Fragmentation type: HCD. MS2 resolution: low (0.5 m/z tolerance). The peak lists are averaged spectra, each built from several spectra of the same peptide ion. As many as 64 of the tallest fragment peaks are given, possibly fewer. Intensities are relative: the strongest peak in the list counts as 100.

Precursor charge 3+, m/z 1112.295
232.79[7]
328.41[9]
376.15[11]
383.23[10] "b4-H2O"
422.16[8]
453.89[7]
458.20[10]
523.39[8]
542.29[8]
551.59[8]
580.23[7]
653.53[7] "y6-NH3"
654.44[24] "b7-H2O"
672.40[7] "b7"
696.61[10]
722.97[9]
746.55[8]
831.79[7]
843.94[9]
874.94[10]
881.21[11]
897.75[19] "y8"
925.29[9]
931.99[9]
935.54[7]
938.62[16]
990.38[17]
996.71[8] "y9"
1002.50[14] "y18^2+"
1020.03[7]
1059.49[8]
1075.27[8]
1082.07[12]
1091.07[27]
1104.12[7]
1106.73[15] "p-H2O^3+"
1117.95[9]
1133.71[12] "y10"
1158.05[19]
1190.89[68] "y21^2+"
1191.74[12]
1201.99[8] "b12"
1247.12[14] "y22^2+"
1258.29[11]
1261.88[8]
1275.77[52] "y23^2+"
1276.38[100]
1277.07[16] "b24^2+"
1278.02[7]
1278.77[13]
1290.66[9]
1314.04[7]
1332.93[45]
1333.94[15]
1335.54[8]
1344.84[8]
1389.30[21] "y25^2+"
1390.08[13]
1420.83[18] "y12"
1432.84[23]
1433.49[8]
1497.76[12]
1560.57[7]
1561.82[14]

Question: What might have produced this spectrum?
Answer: LTEGASILGLFVMGALVNKWTHVNIPLVVSR
Confidence: 99%

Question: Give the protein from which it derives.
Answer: PTS system mannose-specific EIID component (manZ, P69805), residues 188 to 218.

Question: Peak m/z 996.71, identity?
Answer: At m/z 996.71: y9, corresponding to the last 9 residues (VNIPLVVSR), charge 1+.

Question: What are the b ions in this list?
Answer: b7, b12 and b24.

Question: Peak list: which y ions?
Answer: y8, y9, y10, y12, y18, y21, y22, y23 and y25.